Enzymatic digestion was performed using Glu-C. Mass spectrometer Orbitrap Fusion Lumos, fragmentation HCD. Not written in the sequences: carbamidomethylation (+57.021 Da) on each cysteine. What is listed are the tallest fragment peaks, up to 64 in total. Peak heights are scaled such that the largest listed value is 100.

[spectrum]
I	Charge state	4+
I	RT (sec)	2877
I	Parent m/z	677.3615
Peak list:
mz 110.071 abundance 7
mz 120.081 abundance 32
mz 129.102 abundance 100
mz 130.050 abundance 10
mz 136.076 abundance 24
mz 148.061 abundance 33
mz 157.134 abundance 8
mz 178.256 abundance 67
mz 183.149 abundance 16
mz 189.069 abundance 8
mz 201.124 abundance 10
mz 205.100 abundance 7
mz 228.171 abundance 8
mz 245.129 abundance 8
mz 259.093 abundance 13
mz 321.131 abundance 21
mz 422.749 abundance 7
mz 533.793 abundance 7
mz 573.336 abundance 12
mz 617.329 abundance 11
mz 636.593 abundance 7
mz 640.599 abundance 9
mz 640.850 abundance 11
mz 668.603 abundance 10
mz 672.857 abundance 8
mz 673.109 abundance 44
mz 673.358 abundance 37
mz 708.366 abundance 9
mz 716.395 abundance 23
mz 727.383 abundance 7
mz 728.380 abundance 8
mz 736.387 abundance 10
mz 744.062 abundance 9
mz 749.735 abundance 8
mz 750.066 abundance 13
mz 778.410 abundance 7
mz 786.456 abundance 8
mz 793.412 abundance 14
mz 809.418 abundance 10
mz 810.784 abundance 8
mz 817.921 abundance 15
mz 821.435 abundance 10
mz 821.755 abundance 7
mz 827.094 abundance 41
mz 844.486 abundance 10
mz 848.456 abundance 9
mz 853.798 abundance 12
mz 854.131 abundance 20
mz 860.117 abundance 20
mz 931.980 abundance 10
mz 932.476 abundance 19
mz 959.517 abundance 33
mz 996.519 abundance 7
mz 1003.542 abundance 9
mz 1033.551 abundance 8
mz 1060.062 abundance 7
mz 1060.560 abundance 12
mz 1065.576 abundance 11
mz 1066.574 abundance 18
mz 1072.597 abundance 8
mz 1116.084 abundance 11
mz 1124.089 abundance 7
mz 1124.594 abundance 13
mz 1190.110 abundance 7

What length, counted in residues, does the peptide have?
Its length is 23 residues.

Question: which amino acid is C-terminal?
Glutamate, E.

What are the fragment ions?
- 130.05: y1-H2O
- 136.08: imm. Y
- 148.06: y1
- 201.12: internal-VT
- 228.17: b2
- 259.09: y2-H2O
- 422.75: y7 2+
- 617.33: y5
- 672.86: precursor-H2O 4+
- 673.11: precursor-NH3 4+
- 673.36: precursor-NH3 4+ isotope
- 716.40: y6
- 727.38: b13-H2O 2+
- 736.39: b13 2+
- 749.74: y19 3+
- 750.07: y19 3+ isotope
- 793.41: y20 3+
- 810.78: b21 3+
- 817.92: b14 2+
- 827.09: y21 3+
- 844.49: y7
- 853.80: b22 3+
- 854.13: b22 3+ isotope
- 860.12: y22 3+
- 931.98: b16 2+
- 932.48: b16 2+ isotope
- 959.52: y8
- 1060.06: y18 2+
- 1060.56: y18 2+ isotope
- 1072.60: y9
- 1124.09: y19 2+
- 1124.59: y19 2+ isotope

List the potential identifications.
KVTMQNLNDRLASYLDKVRALEE, near certain, 99%